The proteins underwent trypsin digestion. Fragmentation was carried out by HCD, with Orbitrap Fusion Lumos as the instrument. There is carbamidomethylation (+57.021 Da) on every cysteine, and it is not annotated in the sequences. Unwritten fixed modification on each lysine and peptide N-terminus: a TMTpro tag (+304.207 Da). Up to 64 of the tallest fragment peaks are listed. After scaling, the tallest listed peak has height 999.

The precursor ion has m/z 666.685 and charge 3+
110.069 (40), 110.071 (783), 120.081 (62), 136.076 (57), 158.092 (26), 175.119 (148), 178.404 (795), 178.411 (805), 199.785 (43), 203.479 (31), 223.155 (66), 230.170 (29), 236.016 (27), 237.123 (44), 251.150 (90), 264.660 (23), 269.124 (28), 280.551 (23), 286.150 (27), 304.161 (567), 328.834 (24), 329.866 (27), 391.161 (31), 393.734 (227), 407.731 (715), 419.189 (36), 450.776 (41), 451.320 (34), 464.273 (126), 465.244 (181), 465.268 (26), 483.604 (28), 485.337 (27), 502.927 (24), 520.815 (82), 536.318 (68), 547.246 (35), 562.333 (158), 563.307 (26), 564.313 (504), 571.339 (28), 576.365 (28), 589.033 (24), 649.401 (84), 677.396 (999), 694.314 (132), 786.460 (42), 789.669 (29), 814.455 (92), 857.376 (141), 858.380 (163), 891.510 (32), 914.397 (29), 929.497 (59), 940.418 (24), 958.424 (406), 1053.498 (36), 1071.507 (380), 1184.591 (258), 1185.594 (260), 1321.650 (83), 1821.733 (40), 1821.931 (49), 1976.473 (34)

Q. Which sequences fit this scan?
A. CVLHLLTYFQDER (confident)

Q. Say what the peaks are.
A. 677.396 [b3]; 110.071 [immonium H]; 407.731 [b4(2+)]; 304.161 [y2]; 564.313 [b2]; 958.424 [y7]; 1071.507 [y8]; 1185.594 [y9+i]; 1184.591 [y9]; 465.244 [b1]; 562.333 [b7-H2O(2+)]; 175.119 [y1]; 857.376 [y6]; 694.314 [y5]; 464.273 [b5(2+)]; 814.455 [b4]; 251.150 [internal LH]; 649.401 [a3]; 1321.650 [y10]; 520.815 [b6(2+)]; 536.318 [a2]; 223.155 [internal LH-CO]; 120.081 [immonium F]; 136.076 [immonium Y]; 786.460 [a4]; 1053.498 [y8-H2O]; 419.189 [y3]; 547.246 [y4]; 391.161 [internal FQD]; 571.339 [b7(2+)]; 286.150 [y2-H2O]; 158.092 [y1-NH3]; 940.418 [y7-H2O]

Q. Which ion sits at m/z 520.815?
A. The peak at m/z 520.815 belongs to b6(2+), i.e. the first 6 residues (CVLHLL), charge 2+.

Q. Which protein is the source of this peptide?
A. Nucleoporin NUP188 (NUP188, Q5SRE5), residues 139 to 151.

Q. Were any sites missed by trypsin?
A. Missed cleavages: none.